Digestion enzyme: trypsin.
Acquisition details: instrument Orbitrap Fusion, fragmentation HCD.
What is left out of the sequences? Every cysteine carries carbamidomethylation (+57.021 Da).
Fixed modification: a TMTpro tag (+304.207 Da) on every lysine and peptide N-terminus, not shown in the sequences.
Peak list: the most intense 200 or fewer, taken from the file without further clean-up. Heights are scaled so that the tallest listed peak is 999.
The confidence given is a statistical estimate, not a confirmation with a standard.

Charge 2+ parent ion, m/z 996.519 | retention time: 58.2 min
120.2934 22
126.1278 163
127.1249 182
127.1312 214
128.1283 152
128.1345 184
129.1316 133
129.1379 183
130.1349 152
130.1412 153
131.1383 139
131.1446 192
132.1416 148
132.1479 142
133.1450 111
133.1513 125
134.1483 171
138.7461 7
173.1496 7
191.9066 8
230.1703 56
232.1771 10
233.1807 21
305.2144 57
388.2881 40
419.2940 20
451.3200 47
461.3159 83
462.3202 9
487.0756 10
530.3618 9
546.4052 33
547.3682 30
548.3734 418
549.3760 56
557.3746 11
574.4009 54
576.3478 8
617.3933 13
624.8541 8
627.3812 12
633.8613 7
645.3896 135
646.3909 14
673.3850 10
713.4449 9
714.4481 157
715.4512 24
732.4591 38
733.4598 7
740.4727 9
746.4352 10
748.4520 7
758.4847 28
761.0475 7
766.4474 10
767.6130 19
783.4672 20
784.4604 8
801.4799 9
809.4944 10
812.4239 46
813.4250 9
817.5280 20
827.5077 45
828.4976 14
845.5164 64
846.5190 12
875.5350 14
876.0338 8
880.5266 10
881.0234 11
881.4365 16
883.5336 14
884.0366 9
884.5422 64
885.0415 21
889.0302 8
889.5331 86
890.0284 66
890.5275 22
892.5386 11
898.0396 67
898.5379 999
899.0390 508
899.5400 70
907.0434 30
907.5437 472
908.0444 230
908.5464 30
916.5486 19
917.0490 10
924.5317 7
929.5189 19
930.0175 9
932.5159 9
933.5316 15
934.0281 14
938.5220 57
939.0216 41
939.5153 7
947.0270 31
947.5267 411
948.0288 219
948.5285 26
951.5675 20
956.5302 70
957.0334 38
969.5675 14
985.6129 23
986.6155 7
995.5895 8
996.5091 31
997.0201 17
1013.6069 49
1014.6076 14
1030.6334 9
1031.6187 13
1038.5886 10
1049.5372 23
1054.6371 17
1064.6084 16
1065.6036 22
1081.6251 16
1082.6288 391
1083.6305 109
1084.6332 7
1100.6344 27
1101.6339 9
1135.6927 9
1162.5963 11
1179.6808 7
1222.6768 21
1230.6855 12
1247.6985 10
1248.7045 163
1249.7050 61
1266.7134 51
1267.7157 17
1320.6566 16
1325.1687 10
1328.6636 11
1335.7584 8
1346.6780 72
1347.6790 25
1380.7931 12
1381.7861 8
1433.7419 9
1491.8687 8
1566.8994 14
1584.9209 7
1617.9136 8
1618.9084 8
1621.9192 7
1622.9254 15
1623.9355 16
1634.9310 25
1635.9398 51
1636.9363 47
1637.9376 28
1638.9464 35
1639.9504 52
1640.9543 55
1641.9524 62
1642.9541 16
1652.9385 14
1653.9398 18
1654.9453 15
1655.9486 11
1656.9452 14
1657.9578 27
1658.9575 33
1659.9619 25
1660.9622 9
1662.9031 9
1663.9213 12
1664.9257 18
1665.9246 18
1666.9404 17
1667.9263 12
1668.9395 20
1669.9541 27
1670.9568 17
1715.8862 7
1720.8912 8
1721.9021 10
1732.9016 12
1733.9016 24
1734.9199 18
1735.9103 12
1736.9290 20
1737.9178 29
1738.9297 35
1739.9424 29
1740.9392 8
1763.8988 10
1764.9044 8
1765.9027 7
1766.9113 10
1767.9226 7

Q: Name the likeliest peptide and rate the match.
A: RLPSSPAS[Phospho]PS[Phospho]PK (confidence 99%)

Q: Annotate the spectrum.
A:
mz,ion
126.1278,reporter ion
127.1249,reporter ion
127.1312,reporter ion
128.1283,reporter ion
128.1345,reporter ion
129.1316,reporter ion
129.1379,reporter ion
130.1349,reporter ion
130.1412,reporter ion
131.1383,reporter ion
131.1446,reporter ion
132.1416,reporter ion
132.1479,reporter ion
133.1450,reporter ion
133.1513,reporter ion
134.1483,reporter ion
305.2144,whole tag
451.3200,y1
461.3159,b1
462.3202,b1 isotope
530.3618,y2-H2O
546.4052,a2
548.3734,y2
549.3760,y2 isotope
557.3746,b2-NH3
574.4009,b2
617.3933,y3-H3PO4
714.4481,y4-H3PO4
715.4512,y4-H3PO4 isotope
740.4727,b4-H2O
758.4847,b4
812.4239,y4
813.4250,y4 isotope
827.5077,b5-H2O
828.4976,b5-NH3
845.5164,b5
846.5190,b5 isotope
947.5267,precursor-H3PO4^2+
948.0288,precursor-H3PO4^2+ isotope
948.5285,precursor-H3PO4^2+ 2nd isotope
985.6129,a7
986.6155,a7 isotope
996.5091,precursor^2+
1013.6069,b7
1014.6076,b7 isotope
1049.5372,y7-H3PO4
1082.6288,b8-H3PO4
1083.6305,b8-H3PO4 isotope
1084.6332,b8-H3PO4 2nd isotope
1162.5963,b8-H2O
1179.6808,b9-H3PO4
1320.6566,y10-H3PO4
1346.6780,b10-H3PO4
1347.6790,b10-H3PO4 isotope
1433.7419,y11-H3PO4

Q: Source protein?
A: Band 4.1-like protein 1 (Epb41l1, Q9Z2H5), residues 537 to 548.

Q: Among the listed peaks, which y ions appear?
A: y1, y2 and y4.

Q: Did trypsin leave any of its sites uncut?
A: 1 (after R1).